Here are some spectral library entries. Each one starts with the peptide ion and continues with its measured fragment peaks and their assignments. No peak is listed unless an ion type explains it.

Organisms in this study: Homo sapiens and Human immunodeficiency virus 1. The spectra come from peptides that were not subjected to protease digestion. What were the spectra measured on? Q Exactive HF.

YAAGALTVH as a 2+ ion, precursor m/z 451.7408
72.081 100 imm. V
74.060 5 imm. T
86.096 83 imm. L/I
101.071 7 internal AG-CO
110.071 14 imm. H
115.087 4 internal AA-CO
129.066 4 internal AG
136.076 100 imm. Y
143.082 3 internal AA
156.077 36 y1+
157.133 7 internal AL-CO
173.129 8 internal TV-CO
185.128 6 internal AL
200.103 3 internal AAG
201.123 2 internal TV
207.113 86 a2+
235.108 49 b2+
237.135 2 y2-H2O+
242.150 3 internal GAL
255.145 12 y2+
306.144 3 b3+
313.187 3 internal AGAL
343.197 2 internal GALT
356.193 8 y3+
434.203 1 b5+
469.277 4 y4+
540.316 3 y5+
597.335 11 y6+
668.372 20 y7+
739.408 4 y8+
Reliability: almost certain, 99%

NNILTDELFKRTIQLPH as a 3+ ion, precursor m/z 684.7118
156.077 15 y1+
212.067 15 b2-NH3+
229.093 46 b2+
235.119 20 y2-H2O+
253.130 39 y2+
314.182 3 a3+
325.151 8 b3-NH3+
342.177 32 b3+
366.214 5 y3+
864.506 3 y7+
992.599 3 y8+
1139.672 6 y9+
1252.750 4 y10+
1381.800 14 y11+
1496.823 16 y12+
1597.871 72 y13+
1692.939 10 y14-H2O+
1710.954 100 y14+
1824.039 36 y15+
Reliability: almost certain, 99%

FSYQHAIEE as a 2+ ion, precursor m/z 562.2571
84.044 16 imm. E-H2O
86.097 23 imm. L/I
101.071 2 imm. Q
102.055 17 imm. E
110.071 7 imm. H
120.081 100 imm. F
130.050 15 y1-H2O+
136.076 22 imm. Y
148.061 30 y1+
157.133 1 internal AI-CO
185.128 2 internal AI
207.113 37 a2+
209.103 6 internal HA
215.139 2 internal IE-CO
217.097 2 b2-H2O+
235.108 19 b2+
243.134 4 internal IE
259.092 68 y2-H2O+
266.125 2 internal QH
277.103 9 y2+
292.129 2 internal YQ
322.188 4 internal HAI
337.162 2 internal QHA
380.161 3 b3-H2O+
429.188 4 internal YQH
450.246 1 internal QHAI
451.230 3 internal HAIE
500.226 8 internal YQHA
516.220 3 internal SYQH
526.230 1 b4+
580.272 2 y5-H2O+
598.284 8 y5+
635.294 3 a5+
663.289 9 b5+
706.331 9 a6+
708.331 2 y6-H2O+
709.312 2 y6-NH3+
716.315 4 b6-H2O+
717.300 1 b6-NH3+
726.341 1 y6+
734.325 35 b6+
819.415 23 a7+
847.410 18 b7+
871.394 3 y7-H2O+
889.405 8 y7+
948.458 3 a8+
976.444 13 b8+
Reliability: almost certain, 99%

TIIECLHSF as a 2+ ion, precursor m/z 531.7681
74.060 9 a1+
84.044 8 imm. E-H2O
86.096 100 imm. L/I
110.071 15 imm. H
120.081 51 imm. F
166.087 16 y1+
187.144 48 a2+
199.181 18 internal II-CO
215.139 15 b2+
227.176 5 internal II
235.108 3 y2-H2O+
243.134 3 internal IE
251.151 2 internal LH
253.118 4 y2+
354.160 2 internal CLH
372.167 1 y3-H2O+
390.177 6 y3+
606.271 3 y5+
717.301 1 y6-H2O+
735.314 3 y6+
848.398 8 y7+
Reliability: almost certain, 99%

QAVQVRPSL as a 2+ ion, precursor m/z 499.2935
70.065 60 imm. P
72.081 77 imm. V
84.045 15 imm. Q-NH3
86.097 100 imm. L/I
101.071 8 a1+
132.102 15 y1+
172.108 5 a2+
182.092 7 b2-H2O+
200.103 7 b2+
201.123 4 y2-H2O+
228.134 4 y4-NH3++
281.161 2 b3-H2O+
282.145 4 b3-NH3+
299.171 4 b3+
316.186 3 y3+
410.203 2 b4-NH3+
472.288 9 y4+
571.356 11 y5+
681.403 4 y6-H2O+
699.414 12 y6+
798.482 7 y7+
866.488 4 b8+
Reliability: almost certain, 99%